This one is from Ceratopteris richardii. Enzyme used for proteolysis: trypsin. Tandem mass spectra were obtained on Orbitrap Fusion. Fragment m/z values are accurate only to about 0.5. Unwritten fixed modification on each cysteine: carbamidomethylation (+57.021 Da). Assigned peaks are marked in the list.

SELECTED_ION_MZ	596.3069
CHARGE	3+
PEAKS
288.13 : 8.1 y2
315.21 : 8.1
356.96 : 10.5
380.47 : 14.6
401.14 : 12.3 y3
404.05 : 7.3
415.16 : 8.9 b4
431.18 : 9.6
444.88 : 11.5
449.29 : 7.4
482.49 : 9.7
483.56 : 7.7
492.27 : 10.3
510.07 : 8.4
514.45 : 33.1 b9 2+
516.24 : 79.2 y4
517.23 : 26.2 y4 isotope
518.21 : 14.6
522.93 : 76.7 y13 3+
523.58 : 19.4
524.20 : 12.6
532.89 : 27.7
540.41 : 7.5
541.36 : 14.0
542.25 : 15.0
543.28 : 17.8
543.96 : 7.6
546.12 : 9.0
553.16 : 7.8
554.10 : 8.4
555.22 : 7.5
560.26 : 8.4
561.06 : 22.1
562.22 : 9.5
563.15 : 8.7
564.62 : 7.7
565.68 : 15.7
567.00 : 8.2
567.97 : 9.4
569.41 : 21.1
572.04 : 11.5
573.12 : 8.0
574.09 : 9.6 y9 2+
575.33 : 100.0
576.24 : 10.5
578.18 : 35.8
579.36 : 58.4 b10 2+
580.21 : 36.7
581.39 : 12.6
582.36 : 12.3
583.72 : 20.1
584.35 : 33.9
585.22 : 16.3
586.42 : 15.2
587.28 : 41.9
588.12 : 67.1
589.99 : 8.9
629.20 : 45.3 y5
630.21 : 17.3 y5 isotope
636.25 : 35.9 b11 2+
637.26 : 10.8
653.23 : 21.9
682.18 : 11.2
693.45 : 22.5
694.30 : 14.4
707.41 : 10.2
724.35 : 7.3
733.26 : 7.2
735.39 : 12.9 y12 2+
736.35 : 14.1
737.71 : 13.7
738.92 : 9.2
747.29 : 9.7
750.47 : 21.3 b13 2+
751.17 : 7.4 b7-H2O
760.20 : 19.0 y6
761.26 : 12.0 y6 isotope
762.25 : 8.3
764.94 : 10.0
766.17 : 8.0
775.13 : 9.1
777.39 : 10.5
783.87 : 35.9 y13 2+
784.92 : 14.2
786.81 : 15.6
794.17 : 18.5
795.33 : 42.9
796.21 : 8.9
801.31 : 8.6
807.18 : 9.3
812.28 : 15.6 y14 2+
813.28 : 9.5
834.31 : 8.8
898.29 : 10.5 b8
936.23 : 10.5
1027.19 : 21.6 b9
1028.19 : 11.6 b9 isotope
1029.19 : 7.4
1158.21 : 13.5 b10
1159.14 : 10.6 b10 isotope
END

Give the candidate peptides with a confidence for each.
1. YGPPKPEEEMIDLIR: 99%